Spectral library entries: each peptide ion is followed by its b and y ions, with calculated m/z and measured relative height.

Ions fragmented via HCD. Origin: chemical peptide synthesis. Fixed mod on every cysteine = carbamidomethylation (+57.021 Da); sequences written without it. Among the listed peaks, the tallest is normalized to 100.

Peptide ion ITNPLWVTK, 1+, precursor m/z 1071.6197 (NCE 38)
147.113 <17> <y1>,
215.139 <15> <b2>,
248.160 <72> <y2>,
329.182 <57> <b3>,
347.229 <22> <y3>,
426.235 <100> <b4>,
533.308 <46> <y4>,
539.319 <17> <b5>,
725.398 <15> <b6>,
743.445 <20> <y6>,
824.466 <5> <b7>,
857.488 <4> <y7>

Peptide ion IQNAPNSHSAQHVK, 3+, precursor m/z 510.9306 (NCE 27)
147.113 <3> <y1>,
242.150 <24> <b2>,
246.181 <3> <y2>,
356.193 <3> <b3>,
383.240 <2> <y3>,
403.717 <1> <y7++>,
427.230 <2> <b4>,
447.233 <1> <y8++>,
504.254 <2> <y9++>,
552.781 <59> <y10++>,
582.336 <2> <y5>,
588.299 <20> <y11++>,
643.305 <1> <b12++>,
645.321 <100> <y12++>,
669.368 <6> <y6>,
692.839 <3> <b13++>,
709.350 <19> <y13++>,
806.427 <3> <y7>,
893.459 <3> <y8>,
1007.502 <1> <y9>,
1104.554 <6> <y10>

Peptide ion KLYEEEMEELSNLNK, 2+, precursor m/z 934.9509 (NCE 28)
147.113 <17> <y1>,
242.186 <33> <b2>,
261.156 <100> <y2>,
374.240 <33> <y3>,
405.250 <33> <b3>,
488.283 <33> <y4>,
534.292 <33> <b4>,
575.315 <83> <y5>,
663.335 <33> <b5>,
688.399 <33> <y6>,
792.377 <33> <b6>,
804.877 <17> <b13++>,
817.441 <33> <y7>,
923.418 <33> <b7>,
946.484 <50> <y8>,
1052.460 <33> <b8>,
1077.525 <50> <y9>,
1181.503 <50> <b9>,
1206.567 <50> <y10>,
1294.587 <50> <b10>,
1335.610 <50> <y11>,
1381.619 <17> <b11>,
1464.652 <33> <y12>,
1608.746 <33> <b13>,
1627.716 <67> <y13>,
1740.800 <33> <y14>

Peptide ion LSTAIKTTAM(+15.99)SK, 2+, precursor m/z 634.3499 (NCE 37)
147.113 <33> <y1>,
201.123 <43> <b2>,
234.145 <58> <y2>,
302.171 <18> <b3>,
373.208 <59> <b4>,
381.180 <34> <y3>,
391.707 <14> <y7++>,
448.250 <13> <y8++>,
452.217 <17> <y4>,
483.768 <12> <y9++>,
486.292 <12> <b5>,
534.292 <24> <y10++>,
553.265 <34> <y5>,
577.808 <34> <y11++>,
614.387 <1> <b6>,
654.313 <100> <y6>,
715.435 <4> <b7>,
782.408 <96> <y7>,
816.483 <4> <b8>,
887.520 <5> <b9>,
895.492 <36> <y8>,
966.529 <23> <y9>,
1067.577 <10> <y10>,
1154.609 <5> <y11>

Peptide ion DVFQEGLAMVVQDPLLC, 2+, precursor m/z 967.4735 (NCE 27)
179.048 <76> <y1>,
215.103 <9> <b2>,
292.133 <76> <y2>,
362.171 <8> <b3>,
490.230 <10> <b4>,
502.269 <100> <y4>,
617.296 <34> <y5>,
619.272 <16> <b5>,
676.294 <16> <b6>,
745.355 <28> <y6>,
789.378 <34> <b7>,
844.423 <34> <y7>,
860.415 <61> <b8>,
943.492 <22> <y8>,
991.455 <43> <b9>,
1074.532 <10> <y9>,
1090.524 <39> <b10>,
1145.569 <10> <y10>,
1189.592 <12> <b11>,
1432.678 <10> <b13>

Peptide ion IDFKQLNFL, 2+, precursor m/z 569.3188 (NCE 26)
132.102 <48> <y1>,
229.118 <65> <b2>,
279.170 <80> <y2>,
376.187 <7> <b3>,
393.213 <9> <y3>,
430.237 <30> <b7++>,
455.263 <9> <y7++>,
503.771 <28> <b8++>,
504.282 <20> <b4>,
506.297 <6> <y4>,
632.340 <20> <b5>,
634.356 <8> <y5>,
745.424 <45> <b6>,
762.451 <26> <y6>,
859.467 <100> <b7>,
909.519 <63> <y7>,
1006.536 <41> <b8>,
1024.546 <71> <y8>

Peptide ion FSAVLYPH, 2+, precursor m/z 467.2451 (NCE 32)
156.077 <33> <y1>,
253.130 <100> <y2>,
306.145 <4> <b3>,
416.193 <12> <y3>,
529.277 <8> <y4>,
628.345 <7> <y5>,
699.382 <7> <y6>,
786.414 <5> <y7>

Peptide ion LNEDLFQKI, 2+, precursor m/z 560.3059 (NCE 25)
132.102 <75> <y1>,
228.134 <75> <b2>,
260.197 <50> <y2>,
535.324 <50> <y4>,
763.435 <50> <y6>,
892.477 <100> <y7>,
1006.520 <50> <y8>

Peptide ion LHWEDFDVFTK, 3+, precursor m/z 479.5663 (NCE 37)
147.113 <31> <y1>,
247.652 <2> <y4++>,
248.160 <62> <y2>,
251.150 <100> <b2>,
341.153 <1> <b5++>,
395.229 <52> <y3>,
437.230 <33> <b3>,
494.297 <21> <y4>,
566.272 <9> <b4>,
609.324 <26> <y5>,
681.299 <21> <b5>,
756.393 <2> <y6>,
828.367 <2> <b6>,
943.394 <3> <b7>